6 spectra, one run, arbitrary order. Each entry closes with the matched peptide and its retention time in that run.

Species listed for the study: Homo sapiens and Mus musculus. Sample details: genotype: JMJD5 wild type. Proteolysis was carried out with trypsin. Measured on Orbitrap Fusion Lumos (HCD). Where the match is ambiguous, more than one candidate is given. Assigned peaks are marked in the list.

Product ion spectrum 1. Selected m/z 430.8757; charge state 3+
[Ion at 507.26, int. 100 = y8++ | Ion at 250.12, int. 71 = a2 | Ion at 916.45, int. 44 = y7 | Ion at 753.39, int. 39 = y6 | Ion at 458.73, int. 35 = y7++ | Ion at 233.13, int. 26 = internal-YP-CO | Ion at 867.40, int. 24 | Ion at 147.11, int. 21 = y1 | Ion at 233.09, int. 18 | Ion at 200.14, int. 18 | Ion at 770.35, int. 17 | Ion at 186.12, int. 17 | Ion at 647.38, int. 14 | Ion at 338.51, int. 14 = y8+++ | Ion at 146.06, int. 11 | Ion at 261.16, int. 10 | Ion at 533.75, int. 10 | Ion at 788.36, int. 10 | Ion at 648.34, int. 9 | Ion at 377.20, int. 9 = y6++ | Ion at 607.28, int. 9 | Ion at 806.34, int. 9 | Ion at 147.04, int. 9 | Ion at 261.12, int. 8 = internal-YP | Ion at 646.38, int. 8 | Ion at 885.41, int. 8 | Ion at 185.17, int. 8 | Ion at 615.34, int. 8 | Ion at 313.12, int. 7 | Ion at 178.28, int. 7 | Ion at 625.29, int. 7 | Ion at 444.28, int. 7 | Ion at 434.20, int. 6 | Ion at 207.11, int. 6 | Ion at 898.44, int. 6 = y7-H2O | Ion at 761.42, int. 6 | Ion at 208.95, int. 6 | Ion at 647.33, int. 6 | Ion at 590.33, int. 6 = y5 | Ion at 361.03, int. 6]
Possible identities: {"NYPYYRTADK": "confident, 99%"}
RT (min): 21.3

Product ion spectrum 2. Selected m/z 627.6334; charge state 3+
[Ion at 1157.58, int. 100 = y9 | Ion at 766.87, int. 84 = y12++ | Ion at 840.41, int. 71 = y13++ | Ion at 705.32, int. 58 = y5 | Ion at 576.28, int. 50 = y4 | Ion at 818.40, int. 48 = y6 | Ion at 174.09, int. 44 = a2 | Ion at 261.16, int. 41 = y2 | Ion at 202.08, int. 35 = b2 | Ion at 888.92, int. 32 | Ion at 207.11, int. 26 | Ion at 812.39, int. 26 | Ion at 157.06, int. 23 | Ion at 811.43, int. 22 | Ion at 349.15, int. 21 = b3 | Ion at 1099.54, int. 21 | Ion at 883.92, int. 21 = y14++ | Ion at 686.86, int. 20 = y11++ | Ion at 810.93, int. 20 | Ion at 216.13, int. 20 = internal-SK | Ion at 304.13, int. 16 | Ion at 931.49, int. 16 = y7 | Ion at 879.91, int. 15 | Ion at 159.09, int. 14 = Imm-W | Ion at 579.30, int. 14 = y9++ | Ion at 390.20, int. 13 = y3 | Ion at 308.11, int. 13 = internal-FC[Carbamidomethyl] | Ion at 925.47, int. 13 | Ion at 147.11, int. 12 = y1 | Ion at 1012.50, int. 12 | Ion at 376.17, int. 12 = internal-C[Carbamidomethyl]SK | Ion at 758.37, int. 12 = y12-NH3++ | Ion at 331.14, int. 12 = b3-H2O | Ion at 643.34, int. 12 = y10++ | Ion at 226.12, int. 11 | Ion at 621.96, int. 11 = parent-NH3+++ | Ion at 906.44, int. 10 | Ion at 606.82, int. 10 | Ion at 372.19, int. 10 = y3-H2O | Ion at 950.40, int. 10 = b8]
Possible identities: {"NSFC[Carbamidomethyl]SKPEILEWENK": "confident, 99%"}
RT (min): 36.4

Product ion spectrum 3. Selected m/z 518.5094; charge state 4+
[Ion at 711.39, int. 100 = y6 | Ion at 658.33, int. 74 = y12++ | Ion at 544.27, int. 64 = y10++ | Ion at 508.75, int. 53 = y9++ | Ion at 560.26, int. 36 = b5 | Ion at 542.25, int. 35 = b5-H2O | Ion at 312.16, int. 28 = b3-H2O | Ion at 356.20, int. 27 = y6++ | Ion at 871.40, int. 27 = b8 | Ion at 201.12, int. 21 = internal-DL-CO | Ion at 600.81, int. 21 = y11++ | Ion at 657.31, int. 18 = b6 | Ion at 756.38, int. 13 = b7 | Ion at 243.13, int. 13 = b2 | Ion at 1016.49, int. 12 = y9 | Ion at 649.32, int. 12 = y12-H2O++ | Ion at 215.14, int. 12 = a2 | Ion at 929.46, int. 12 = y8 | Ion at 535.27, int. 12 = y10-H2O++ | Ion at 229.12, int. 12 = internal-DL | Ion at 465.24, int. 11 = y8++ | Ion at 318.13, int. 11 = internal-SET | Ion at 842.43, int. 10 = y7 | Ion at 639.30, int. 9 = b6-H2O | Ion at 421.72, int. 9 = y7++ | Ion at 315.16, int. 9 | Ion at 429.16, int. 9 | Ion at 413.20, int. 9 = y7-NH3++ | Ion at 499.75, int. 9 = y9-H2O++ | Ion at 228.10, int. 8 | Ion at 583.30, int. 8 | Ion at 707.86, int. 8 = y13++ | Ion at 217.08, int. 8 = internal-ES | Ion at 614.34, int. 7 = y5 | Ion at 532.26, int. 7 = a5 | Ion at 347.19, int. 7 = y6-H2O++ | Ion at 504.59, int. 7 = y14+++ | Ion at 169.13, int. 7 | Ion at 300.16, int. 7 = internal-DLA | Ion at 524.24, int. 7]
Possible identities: {"IESETPVDLASSMPSSRHK": "confident, 99%"}
RT (min): 31.1

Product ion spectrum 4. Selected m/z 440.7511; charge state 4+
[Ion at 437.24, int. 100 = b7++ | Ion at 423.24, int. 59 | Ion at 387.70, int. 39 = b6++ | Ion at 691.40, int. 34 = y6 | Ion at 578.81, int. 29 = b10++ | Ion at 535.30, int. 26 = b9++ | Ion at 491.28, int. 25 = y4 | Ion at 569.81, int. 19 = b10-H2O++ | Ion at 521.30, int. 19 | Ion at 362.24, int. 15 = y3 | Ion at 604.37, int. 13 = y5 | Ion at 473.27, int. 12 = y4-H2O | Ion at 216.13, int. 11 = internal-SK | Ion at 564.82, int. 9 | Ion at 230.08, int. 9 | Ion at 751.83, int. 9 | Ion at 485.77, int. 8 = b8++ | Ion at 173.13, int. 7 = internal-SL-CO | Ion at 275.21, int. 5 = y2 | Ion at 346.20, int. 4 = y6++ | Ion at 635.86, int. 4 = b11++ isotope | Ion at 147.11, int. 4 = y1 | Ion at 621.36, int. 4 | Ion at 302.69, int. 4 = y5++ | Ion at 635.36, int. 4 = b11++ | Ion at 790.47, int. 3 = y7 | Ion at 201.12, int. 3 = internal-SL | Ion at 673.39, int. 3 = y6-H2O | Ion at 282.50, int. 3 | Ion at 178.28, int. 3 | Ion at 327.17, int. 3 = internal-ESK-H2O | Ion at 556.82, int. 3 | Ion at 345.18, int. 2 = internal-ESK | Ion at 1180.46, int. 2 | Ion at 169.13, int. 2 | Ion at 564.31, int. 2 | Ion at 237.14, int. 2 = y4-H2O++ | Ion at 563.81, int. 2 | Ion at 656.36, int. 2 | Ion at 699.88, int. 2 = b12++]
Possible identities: {"RAERFNVPVSLESKK": "confident, 99%"}
RT (min): 27.8

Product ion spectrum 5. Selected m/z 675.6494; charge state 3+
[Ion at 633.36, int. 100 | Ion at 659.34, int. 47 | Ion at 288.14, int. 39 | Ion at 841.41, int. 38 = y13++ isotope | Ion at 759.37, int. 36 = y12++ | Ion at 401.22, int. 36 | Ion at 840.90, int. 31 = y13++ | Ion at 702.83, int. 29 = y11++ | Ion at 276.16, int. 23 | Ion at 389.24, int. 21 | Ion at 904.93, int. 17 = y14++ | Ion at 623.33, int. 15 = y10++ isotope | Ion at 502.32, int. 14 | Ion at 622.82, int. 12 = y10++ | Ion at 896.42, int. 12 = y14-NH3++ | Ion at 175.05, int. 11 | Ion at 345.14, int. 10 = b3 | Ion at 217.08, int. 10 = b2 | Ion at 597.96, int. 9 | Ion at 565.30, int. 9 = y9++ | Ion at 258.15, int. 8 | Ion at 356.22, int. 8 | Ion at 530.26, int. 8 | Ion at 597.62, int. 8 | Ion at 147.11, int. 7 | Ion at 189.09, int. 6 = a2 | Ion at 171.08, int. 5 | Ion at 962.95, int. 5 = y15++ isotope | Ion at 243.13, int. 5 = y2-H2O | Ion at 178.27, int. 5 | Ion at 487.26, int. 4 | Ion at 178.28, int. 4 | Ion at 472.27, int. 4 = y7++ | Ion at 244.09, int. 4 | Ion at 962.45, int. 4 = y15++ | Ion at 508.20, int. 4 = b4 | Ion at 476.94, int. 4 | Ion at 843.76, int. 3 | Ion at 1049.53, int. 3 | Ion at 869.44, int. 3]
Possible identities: {"TDQYLC[Carbamidomethyl]DADRLQEREL": "confident, 99%"}
RT (min): 34.6

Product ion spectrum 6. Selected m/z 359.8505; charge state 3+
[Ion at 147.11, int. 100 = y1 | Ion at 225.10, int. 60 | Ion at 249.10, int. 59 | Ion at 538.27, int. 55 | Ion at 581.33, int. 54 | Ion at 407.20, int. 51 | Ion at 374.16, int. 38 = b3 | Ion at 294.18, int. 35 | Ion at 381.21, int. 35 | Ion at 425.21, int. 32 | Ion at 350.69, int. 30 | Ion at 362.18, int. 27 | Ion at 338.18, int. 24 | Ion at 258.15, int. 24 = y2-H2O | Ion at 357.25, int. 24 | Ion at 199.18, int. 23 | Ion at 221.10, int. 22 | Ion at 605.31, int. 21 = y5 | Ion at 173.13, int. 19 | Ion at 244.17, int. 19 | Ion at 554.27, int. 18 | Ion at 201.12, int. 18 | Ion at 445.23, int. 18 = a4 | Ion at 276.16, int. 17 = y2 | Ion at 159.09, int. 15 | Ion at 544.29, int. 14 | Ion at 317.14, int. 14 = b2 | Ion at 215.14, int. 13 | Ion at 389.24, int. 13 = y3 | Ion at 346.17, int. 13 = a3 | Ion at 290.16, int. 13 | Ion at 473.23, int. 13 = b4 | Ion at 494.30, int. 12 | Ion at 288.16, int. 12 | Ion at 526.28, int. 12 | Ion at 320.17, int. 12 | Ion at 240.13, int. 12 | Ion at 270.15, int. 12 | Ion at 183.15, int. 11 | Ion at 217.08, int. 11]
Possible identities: {"RC[Carbamidomethyl]GVSELEK": "confident, 99%"}
RT (min): 17.9